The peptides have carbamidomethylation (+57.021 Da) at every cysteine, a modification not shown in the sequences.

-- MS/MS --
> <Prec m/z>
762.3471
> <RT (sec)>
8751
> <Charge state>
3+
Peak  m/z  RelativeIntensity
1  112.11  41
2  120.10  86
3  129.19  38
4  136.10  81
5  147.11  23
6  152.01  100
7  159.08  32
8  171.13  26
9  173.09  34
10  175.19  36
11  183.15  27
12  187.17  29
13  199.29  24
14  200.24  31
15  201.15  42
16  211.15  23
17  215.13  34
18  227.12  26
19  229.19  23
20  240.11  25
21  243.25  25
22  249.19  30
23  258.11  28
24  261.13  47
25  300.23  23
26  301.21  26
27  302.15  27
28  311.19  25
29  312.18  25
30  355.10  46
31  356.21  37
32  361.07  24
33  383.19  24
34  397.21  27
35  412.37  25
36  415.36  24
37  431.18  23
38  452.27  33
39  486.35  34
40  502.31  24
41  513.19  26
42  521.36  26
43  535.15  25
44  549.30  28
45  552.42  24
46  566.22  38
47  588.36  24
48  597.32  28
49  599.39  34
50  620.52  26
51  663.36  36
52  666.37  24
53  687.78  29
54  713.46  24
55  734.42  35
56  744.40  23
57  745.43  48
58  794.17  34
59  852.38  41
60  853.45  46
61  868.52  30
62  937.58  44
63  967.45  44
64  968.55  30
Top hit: QAGVPCVPGSDGPLGDDMDKNR (60%); alternatively TAKTANGCEAVCIFVNDDGSR (10%); alternatively anything else (30%)
Neutral mass: 2284.019 Da
Peak identities (first sequence): 175.19 (y1+) | 663.36 (y5+) | 200.24 (b2+) | 535.15 (b11++) | 183.15 (b2-NH3+) | 240.11 (b3-NH3+) | 745.43 (b16-H2O++) | 868.52 (b18-H2O++) | 229.19 (a3+)

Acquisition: Digestion of the proteins employed trypsin. Instrument of acquisition: Orbitrap Fusion Lumos. Fragment m/z values are accurate only to about 0.5.